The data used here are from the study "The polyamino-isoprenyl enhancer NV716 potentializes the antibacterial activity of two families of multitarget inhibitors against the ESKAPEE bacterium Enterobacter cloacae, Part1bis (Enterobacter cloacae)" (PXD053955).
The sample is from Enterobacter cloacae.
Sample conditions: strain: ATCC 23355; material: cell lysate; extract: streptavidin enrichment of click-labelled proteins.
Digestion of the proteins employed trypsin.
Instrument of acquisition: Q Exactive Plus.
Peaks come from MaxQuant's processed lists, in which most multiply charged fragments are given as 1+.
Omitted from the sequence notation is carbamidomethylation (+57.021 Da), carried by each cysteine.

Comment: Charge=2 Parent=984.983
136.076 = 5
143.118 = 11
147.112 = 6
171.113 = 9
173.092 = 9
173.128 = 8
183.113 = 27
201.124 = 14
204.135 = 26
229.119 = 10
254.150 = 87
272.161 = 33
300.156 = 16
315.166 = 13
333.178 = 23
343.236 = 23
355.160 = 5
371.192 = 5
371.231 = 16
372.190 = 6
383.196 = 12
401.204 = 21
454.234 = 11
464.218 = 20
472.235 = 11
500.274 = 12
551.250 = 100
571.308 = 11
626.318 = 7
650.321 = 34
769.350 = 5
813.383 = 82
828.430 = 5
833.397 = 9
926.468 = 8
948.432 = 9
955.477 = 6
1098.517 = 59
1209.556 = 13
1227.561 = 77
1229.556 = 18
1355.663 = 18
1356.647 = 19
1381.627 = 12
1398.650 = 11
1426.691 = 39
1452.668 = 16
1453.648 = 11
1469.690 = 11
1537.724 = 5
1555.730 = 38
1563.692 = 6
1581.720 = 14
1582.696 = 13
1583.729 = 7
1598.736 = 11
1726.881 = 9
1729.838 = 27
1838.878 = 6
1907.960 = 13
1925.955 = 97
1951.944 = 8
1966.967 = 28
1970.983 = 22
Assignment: VTAVEAK(carb)EDGIYVSMEGK
Estimated probability: 0.90
Elemental formula: C84H137N21O31S
Matched intensity: 65%
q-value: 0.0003
Observed mass: 1967.951 Da
Peak identities:
- y1, 147.112
- y2, 204.135
- y3, 333.178
- y4, 464.218
- y5, 551.250
- y6, 650.321
- y7, 813.383
- y8, 926.468
- y10, 1098.517
- y11, 1227.561
- y12, 1398.650
- y13, 1469.690
- y14, 1598.736
- b2, 201.124
- b3, 272.161
- b4, 371.231
- b5, 500.274
- b6, 571.308
- y3-H2O, 315.166
- y11-H2O, 1209.556
- y12-NH3, 1381.627
- y13-NH3, 1452.668
- y14-NH3, 1581.720
- b2-H2O, 183.113
- b3-H2O, 254.150
- a2, 173.128
- a4, 343.236
- int AV-CO, 143.118
- int AV, 171.113
- int TA, 173.092
- int VE, 229.119
- int AVE, 300.156
- int AVEA, 371.192
- int EAK(carb), 372.190
- int TAVE, 401.204
- imm(Y), 136.076